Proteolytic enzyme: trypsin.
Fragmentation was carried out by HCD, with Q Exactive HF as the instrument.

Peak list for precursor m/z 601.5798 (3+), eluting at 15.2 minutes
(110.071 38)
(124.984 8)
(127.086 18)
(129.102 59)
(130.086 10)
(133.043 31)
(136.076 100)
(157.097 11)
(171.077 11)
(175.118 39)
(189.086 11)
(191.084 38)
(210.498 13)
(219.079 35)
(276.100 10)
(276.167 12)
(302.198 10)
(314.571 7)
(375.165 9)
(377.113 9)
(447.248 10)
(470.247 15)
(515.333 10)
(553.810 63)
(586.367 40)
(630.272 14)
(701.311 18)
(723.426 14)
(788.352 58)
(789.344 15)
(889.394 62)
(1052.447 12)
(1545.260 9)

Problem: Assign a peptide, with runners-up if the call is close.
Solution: M[Oxidation]AGVTDC[Carbamidomethyl]YTSAC[Carbamidomethyl]GHTR
Posterior probability: 99%

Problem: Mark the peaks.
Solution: y1 = 175.118 | y2 = 276.167 | y4 = 470.247 | y5 = 630.272 | y6 = 701.311 | y7 = 788.352 | y8 = 889.394 | y9 = 1052.447 | b2 = 219.079 | b3 = 276.100 | b4 = 375.165 | a2 = 191.084 | int(GV-CO) = 129.102 | int(GV) = 157.097 | int(TS-H2O) = 171.077 | int(TS) = 189.086 | int(TDC[Carbamidomethyl]) = 377.113 | H immonium = 110.071 | C(cam) immonium = 133.043 | Y immonium = 136.076

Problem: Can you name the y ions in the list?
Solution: y1, y2, y4, y5, y6, y7, y8 and y9.